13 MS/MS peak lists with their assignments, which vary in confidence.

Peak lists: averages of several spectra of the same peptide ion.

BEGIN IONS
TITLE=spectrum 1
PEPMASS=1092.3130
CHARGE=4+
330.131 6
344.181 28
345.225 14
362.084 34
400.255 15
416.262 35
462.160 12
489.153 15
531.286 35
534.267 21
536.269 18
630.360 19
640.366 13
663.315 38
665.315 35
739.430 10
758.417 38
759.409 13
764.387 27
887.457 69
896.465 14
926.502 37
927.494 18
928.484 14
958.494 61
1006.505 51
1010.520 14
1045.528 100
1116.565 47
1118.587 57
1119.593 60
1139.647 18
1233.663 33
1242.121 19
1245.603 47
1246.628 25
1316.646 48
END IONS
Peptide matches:
1) LLINGELVSGEGEKQPVYN[+0.9840]PATGDVLLEIAEASAEQVN[+0.9840]AAVR (prob. 70%)
2) LLIN[+0.9840]GELVSGEGEKQPVYNPATGDVLLEIAEASAEQVN[+0.9840]AAVR (prob. 20%)
Positional isomers that this scan does not fully resolve.
Fragment assignments, assuming the first:
345.23 → y3
416.26 → y4
531.29 → y5
630.36 → y6
640.37 → b6
758.42 → y7
759.41 → y7+i
887.46 → y8
958.49 → y9
1045.53 → y10
1116.57 → y11
1242.12 → b24²⁺
1245.60 → y12
1316.65 → y13

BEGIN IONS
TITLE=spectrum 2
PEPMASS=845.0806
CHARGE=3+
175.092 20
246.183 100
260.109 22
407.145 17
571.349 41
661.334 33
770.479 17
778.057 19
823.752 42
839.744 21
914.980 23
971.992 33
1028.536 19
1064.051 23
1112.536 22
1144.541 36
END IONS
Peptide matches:
1) MAGM[+15.9949]AIDGKDKGEAENEAKPIDVK (prob. 65%)
2) M[+15.9949]AGMAIDGKDKGEAENEAKPIDVK (prob. 25%)
Positional isomers that this scan does not fully resolve.
Fragment assignments, assuming the first:
175.09 → a2
246.18 → y2
260.11 → b3
407.15 → b4
571.35 → y5
770.48 → y7
823.75 → precursor-CH4SO³⁺
971.99 → y18²⁺
1028.54 → y19²⁺
1064.05 → y20²⁺
1144.54 → b22²⁺

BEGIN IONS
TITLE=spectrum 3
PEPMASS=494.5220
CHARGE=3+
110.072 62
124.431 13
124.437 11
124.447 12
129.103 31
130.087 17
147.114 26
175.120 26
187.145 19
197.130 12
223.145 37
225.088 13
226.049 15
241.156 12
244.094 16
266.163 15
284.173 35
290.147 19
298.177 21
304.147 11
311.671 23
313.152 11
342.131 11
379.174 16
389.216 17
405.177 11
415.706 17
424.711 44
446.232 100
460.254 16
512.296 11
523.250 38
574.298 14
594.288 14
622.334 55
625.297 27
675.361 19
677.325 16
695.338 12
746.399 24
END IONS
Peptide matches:
1) M[+15.9949]NFSHGS[+79.9663]PEDHK (prob. 65%)
2) M[+15.9949]NFS[+79.9663]HGSPEDHK (prob. 25%)
Positional isomers that this scan does not fully resolve.
Fragment assignments, assuming the first:
110.07 → imm. H
129.10 → y1-H2O
130.09 → y1-NH3
147.11 → y1
266.16 → y2-H2O
284.17 → y2
304.15 → y5-H2O²⁺
313.15 → y5²⁺
342.13 → internal PED
625.30 → y5

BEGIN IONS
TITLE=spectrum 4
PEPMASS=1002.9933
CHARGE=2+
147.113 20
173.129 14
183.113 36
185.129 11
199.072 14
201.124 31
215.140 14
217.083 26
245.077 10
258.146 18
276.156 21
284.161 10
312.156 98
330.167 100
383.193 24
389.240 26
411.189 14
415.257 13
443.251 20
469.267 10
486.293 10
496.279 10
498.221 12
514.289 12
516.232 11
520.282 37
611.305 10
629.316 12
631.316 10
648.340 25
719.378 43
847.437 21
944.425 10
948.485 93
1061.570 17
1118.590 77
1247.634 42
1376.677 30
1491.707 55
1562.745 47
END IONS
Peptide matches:
1) LSELADEEGITQAQMLEK (prob. 99%)
Bonds covered: 16 of 17
Residues the ladder does not order: L1-S2
Fragment assignments:
147.11 → y1
173.13 → a2
183.11 → b2-H2O
185.13 → internal LA
199.07 → internal SE-H2O
201.12 → b2
215.14 → internal IT
217.08 → internal SE
245.08 → internal DE
258.15 → y2-H2O
276.16 → y2
312.16 → b3-H2O
330.17 → b3
389.24 → y3
415.26 → a4
443.25 → b4
486.29 → a5
496.28 → b5-H2O
514.29 → b5
520.28 → y4
611.31 → b6-H2O
629.32 → b6
631.32 → y5-NH3
648.34 → y5
719.38 → y6
847.44 → y7
944.43 → b9
948.49 → y8
1061.57 → y9
1118.59 → y10
1247.63 → y11
1376.68 → y12
1491.71 → y13
1562.75 → y14

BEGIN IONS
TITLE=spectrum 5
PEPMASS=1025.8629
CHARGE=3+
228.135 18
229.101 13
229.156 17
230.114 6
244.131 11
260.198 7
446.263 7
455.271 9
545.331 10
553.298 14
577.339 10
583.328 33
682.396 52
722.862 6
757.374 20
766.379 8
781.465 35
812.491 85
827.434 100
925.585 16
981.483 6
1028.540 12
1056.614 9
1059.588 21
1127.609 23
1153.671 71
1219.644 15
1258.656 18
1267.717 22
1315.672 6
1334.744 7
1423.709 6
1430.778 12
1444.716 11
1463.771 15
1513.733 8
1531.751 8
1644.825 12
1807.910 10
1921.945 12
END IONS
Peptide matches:
1) LNVTLTRDDVMGESLYN[+0.9840]PMLPGIVADLK (prob. 99%)
Bonds covered: 16 of 27
Residues the ladder does not order: L1-N2, V3-D9, P21-I23, A25-D26, L27-K28
Fragment assignments:
228.14 → b2
229.10 → internal PM
260.20 → y2
446.26 → y4
545.33 → y5
553.30 → internal PGIVAD
577.34 → y11²⁺
722.86 → b13²⁺
757.37 → b14-H2O²⁺
766.38 → b14²⁺
781.47 → b7-NH3
812.49 → y8
925.59 → y9
1028.54 → b9
1056.61 → y10
1127.61 → b10
1153.67 → y11
1258.66 → b11
1315.67 → b12
1444.72 → b13
1513.73 → b14-H2O
1531.75 → b14
1644.83 → b15
1807.91 → b16

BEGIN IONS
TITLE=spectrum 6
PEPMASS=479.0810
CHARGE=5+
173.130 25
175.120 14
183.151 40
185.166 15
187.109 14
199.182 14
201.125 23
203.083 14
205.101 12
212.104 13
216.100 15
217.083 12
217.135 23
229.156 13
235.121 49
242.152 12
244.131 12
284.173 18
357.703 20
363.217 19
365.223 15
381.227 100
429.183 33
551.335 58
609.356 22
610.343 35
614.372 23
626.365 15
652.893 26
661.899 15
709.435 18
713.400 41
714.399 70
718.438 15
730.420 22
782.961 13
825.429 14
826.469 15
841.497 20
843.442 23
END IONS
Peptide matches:
1) LSAGDRLIKPLLGTLEYGLPHK (prob. 90%)
Bonds covered: 8 of 21
Residues the ladder does not order: L1-S2, A3-L7, I8-T14, G18-L19, H21-K22
Fragment assignments:
173.13 → a2
201.13 → b2
216.10 → internal SAG
235.12 → internal PH
284.17 → y2
357.70 → y6²⁺
363.22 → y3-H2O
381.23 → y3
551.34 → y5
709.44 → b14-H2O²⁺
713.40 → b7
714.40 → y6
718.44 → b14²⁺
825.43 → y7-H2O
843.44 → y7

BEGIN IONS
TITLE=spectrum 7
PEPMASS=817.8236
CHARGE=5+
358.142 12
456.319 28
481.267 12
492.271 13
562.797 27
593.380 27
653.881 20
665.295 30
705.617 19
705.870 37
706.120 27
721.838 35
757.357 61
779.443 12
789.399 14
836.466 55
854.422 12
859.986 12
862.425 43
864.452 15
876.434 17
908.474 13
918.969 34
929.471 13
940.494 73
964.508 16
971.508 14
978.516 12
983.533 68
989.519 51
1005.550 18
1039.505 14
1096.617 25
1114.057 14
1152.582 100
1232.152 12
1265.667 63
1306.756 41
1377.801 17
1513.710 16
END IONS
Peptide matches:
1) LNAQPHGASLYLPMEGLN[+0.9840]C[+57.0215]YRHAIAPLLFGADHPVLK (prob. 90%)
Bonds covered: 15 of 36
Residues the ladder does not order: L1-A8, M14-E15, G16-I24, P26-L27, A31-D32, P34-K37
Fragment assignments:
358.14 → internal PME
456.32 → y4
492.27 → y9²⁺
593.38 → y5
653.88 → y12²⁺
779.44 → y7
789.40 → b8
836.47 → y8
876.43 → b9
908.47 → y24³⁺
971.51 → b10-H2O
978.52 → y26³⁺
983.53 → y9
989.52 → b10
1096.62 → y10
1152.58 → b11
1232.15 → y22²⁺
1265.67 → b12
1306.76 → y12
1377.80 → y13

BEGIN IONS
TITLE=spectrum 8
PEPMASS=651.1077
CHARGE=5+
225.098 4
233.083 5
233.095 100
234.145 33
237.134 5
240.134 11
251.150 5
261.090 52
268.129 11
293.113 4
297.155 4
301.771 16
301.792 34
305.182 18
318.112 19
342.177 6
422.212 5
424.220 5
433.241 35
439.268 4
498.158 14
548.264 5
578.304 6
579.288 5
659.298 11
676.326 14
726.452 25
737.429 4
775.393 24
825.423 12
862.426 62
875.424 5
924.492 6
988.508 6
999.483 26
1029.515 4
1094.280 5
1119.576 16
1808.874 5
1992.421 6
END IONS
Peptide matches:
1) MEGVAN[+0.9840]VHLDALEHGDTIAFMHSVQDGAASK (prob. 90%)
Bonds covered: 10 of 30
Residues the ladder does not order: M1-E2, V4-M21, G27-A28, S30-K31
Fragment assignments:
225.10 → internal HS
233.10 → a2
234.15 → y2
237.13 → internal VH
251.15 → internal HL
261.09 → b2
305.18 → y3
318.11 → b3
433.24 → y5
548.26 → y6
659.30 → y7-NH3
676.33 → y7
775.39 → y8
862.43 → y9
999.48 → y10

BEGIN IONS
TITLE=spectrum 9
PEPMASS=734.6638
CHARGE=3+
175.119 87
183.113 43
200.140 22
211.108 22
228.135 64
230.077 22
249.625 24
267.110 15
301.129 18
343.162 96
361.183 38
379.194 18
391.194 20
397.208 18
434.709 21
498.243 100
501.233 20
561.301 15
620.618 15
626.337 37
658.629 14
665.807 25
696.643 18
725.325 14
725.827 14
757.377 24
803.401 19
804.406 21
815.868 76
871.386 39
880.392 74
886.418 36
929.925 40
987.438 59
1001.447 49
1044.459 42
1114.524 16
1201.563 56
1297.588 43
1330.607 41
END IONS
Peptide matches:
1) LN[+0.9840]DVEYHESIDEMKHADR (prob. 99%)
Bonds covered: 12 of 17
Residues the ladder does not order: L1-N2, Y6-H7, E8-S9, I10-D11, A16-D17
Fragment assignments:
175.12 → y1
211.11 → b2-H2O
249.63 → y4²⁺
267.11 → internal HE
301.13 → internal YH
361.18 → y3
379.19 → y6²⁺
397.21 → internal MKH
434.71 → y7-H2O²⁺
498.24 → y4
626.34 → y5
658.63 → y16³⁺
665.81 → y11²⁺
725.33 → y12-H2O²⁺
725.83 → y12-NH3²⁺
757.38 → y6
815.87 → y13²⁺
871.39 → y14-H2O²⁺
880.39 → y14²⁺
886.42 → y7
929.93 → y15²⁺
987.44 → y16²⁺
1114.52 → y9
1330.61 → y11

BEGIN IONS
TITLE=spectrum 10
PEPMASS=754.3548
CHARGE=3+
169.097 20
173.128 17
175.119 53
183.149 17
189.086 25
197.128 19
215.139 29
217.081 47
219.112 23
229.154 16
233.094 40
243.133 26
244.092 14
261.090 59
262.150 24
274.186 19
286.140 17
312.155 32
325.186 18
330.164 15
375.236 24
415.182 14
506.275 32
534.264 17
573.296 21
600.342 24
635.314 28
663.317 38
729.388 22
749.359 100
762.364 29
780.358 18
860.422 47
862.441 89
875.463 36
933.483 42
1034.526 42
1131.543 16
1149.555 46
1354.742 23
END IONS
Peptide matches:
1) MEFTTGLMSLDTALN[+0.9840]EMLSR (prob. 90%)
Bonds covered: 7 of 19
Residues the ladder does not order: M1-E2, F3-L7, M8-N15
Fragment assignments:
175.12 → y1
233.09 → a2
261.09 → b2
262.15 → y2
312.16 → internal LDT-H2O
330.16 → internal LDT
375.24 → y3
506.28 → y4
635.31 → y5
780.36 → b7

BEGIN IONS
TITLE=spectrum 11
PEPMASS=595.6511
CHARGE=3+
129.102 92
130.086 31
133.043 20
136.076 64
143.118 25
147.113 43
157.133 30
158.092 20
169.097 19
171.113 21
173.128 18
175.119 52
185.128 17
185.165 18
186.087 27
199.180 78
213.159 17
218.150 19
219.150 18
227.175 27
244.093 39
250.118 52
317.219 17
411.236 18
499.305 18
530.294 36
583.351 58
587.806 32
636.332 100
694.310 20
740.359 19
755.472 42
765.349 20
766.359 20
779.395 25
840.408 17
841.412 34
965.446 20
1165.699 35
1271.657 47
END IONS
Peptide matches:
1) LLN[+0.9840]ATPN[+0.9840]GVIRN[+0.9840]SDVAK (prob. 90%)
Bonds covered: 7 of 16
Residues the ladder does not order: N3-T5, G8-D14
Fragment assignments:
129.10 → y1-H2O
130.09 → y1-NH3
147.11 → y1
199.18 → a2
218.15 → y2
227.18 → b2
317.22 → y3
530.29 → y10²⁺
587.81 → y11²⁺
636.33 → y12²⁺
766.36 → b8-NH3
1271.66 → y12

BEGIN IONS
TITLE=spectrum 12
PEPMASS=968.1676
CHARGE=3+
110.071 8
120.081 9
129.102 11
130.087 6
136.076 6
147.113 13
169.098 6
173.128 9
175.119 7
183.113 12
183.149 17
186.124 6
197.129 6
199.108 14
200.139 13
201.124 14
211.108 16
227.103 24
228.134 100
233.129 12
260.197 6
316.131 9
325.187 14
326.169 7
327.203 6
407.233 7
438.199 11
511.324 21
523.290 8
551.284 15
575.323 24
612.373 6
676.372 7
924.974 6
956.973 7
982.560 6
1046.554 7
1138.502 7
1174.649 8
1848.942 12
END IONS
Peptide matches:
1) LNVPENPIIPYIEGDGIGVDVTPAM[+15.9949]LK + a sodium ion in place of a proton (+21.982 Da) (site open) (prob. 90%)
Fragment assignments:
129.10 → y1-H2O
130.09 → y1-NH3
136.08 → imm. Y
147.11 → y1
169.10 → internal PA
173.13 → internal VT-CO
183.11 → internal VT-H2O
197.13 → internal VP
199.11 → internal TP
200.14 → a2
201.12 → internal VT
211.11 → b2-NH3
227.10 → internal PE
228.13 → b2
260.20 → y2
316.13 → internal PAM[+15.9949]
325.19 → internal NPI
326.17 → internal VPE
327.20 → b3
407.23 → y3
438.20 → internal PENP
511.32 → y5-CH4SO
551.28 → internal PENPI
575.32 → y5
612.37 → y6-CH4SO
676.37 → y6
924.97 → y18-CH4SO²⁺
956.97 → y18²⁺
982.56 → y10-CH4SO
1046.55 → y10
1848.94 → y18-CH4SO

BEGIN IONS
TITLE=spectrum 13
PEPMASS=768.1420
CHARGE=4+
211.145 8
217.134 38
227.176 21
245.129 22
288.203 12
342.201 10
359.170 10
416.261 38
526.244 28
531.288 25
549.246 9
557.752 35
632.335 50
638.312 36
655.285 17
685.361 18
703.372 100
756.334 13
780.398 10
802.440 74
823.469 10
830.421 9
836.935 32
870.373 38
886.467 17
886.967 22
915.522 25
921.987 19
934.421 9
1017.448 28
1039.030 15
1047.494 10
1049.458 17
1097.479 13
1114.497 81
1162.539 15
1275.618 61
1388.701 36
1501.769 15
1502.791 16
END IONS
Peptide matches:
1) LPALGGSGGLIAIDHEGNVALPFNTEGMYR (prob. 90%)
Bonds covered: 11 of 29
Residues the ladder does not order: L1-P2, A3-L10, I11-N18, G27-R30
Fragment assignments:
211.15 → b2
359.17 → internal PFN
526.24 → y4
549.25 → y9-NH3²⁺
557.75 → y9²⁺
655.29 → y5
756.33 → y6
823.47 → b10
836.94 → b18²⁺
870.37 → y7
886.47 → b19²⁺
886.97 → b19²⁺+i
921.99 → b20²⁺
1017.45 → y8
1097.48 → y9-NH3
1114.50 → y9

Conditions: Sample: Escherichia coli. Tandem mass spectra were obtained by HCD.